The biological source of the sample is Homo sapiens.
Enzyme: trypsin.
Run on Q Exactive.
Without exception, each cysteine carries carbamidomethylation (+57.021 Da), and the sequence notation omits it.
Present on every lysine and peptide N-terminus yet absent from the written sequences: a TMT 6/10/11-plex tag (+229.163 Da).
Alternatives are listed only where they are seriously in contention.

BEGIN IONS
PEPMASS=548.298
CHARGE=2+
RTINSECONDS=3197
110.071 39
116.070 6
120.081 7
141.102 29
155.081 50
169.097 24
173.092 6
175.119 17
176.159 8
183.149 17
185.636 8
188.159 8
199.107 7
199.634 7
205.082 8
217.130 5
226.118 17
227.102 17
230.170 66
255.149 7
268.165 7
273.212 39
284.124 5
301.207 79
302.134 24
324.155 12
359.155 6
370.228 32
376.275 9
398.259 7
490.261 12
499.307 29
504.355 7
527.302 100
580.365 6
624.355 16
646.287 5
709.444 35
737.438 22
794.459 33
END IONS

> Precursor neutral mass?
1094.581 Da, where the mass equals 2 times (m/z − 1.00728).

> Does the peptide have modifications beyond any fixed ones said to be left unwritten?
Nope.

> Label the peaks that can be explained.
527.302 b3+
301.207 b1+
230.170 whole tag
155.081 internal GP
273.212 a1+
709.444 a5+
794.459 b6+
141.102 internal PA-CO
499.307 a3+
169.097 internal PA
302.134 y3+
737.438 b5+
226.118 internal GPA
227.102 internal PE
624.355 b4+
324.155 internal PEP
205.082 y2+
199.107 internal PE-CO
398.259 b2+
268.165 internal PLG
359.155 y4+
284.124 y3-H2O+

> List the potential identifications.
  APEPLGPAD: secure

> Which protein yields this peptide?
Caveolae-associated protein 3 (CAVIN3, Q969G5), residues 141 to 149.

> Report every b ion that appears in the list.
b1, b2, b3, b4, b5 and b6.

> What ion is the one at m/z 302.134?
m/z 302.134: y3+, the last 3 residues (PAD), charge 1+.